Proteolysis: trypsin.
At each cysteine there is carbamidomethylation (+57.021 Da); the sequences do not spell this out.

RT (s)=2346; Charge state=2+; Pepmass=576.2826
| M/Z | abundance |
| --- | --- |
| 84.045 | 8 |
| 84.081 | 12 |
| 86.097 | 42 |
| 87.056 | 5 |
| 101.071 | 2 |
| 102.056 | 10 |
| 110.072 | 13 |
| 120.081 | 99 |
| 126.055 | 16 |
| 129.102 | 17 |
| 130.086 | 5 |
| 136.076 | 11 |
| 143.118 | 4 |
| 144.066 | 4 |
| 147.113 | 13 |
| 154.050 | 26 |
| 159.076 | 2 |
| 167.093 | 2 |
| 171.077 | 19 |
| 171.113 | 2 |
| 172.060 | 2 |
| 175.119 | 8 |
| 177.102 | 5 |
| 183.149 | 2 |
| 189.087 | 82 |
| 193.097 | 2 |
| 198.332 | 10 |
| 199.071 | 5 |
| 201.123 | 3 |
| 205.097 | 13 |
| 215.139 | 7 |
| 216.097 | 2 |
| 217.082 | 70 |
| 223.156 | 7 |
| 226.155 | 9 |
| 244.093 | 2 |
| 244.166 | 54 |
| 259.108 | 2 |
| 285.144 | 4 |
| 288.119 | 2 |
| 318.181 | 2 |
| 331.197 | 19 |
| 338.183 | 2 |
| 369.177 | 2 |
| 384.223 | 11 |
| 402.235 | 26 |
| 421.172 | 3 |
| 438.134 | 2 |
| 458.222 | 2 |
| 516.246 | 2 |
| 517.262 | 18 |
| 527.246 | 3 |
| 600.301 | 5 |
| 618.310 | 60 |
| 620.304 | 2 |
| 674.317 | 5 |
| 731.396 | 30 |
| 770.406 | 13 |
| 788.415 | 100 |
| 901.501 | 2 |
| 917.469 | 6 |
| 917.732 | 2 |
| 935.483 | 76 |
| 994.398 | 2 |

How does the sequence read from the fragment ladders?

The precursor at m/z 576.2826, charge 2+, has a neutral mass of 1150.551 Da.

y series, read from the C-terminus, beginning at water plus a proton (19.018):
y1 147.113: +128.095 = K
y2 244.166: +97.053 = P
y3 331.197: +87.031 = S
y4 402.235: +71.038 = A
y5 517.262: +115.027 = D
y6 618.310: +101.048 = T
y7 731.396: +113.086 = L/I
y8 788.415: +57.019 = G
y9 935.483: +147.068 = F
Last y ion to MH+: 216.07 = maybe D + T, or E + S; order not shown

b ions: N-terminus first, starting mass one proton (1.007):
b2 217.082: +216.075 = maybe D + T, or E + S; order not shown
b4 421.172: +204.090 = maybe F + G; order not shown

Reading, N- to C-terminus: <216.075>FGLTDASPK (unresolved stretches are given as masses). Each L may be isoleucine.

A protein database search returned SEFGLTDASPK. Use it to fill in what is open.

Gap 216.075 -> SE (216.075)
The peptide's calculated mass is 1150.551 Da.

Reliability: 0.99
What each peak is: 147.113 y1; 244.166 y2; 331.197 y3; 402.235 y4; 517.262 y5; 618.310 y6; 731.396 y7; 788.415 y8; 935.483 y9; 217.082 b2; 421.172 b4; 129.102 y1-H2O; 130.086 y1-NH3; 226.155 y2-H2O; 384.223 y4-H2O; 600.301 y6-H2O; 770.406 y8-H2O; 917.469 y9-H2O; 199.071 b2-H2O; 516.246 b5-H2O; 189.087 a2; 143.118 GL-CO internal; 159.076 AS internal; 171.113 GL internal; 177.102 FG-CO internal; 205.097 FG internal; 215.139 LT internal; 288.119 TDA internal; 318.181 FGL internal; 84.045 immonium E-H2O; 84.081 immonium K-NH3; 86.097 immonium L/I; 102.056 immonium E; 120.081 immonium F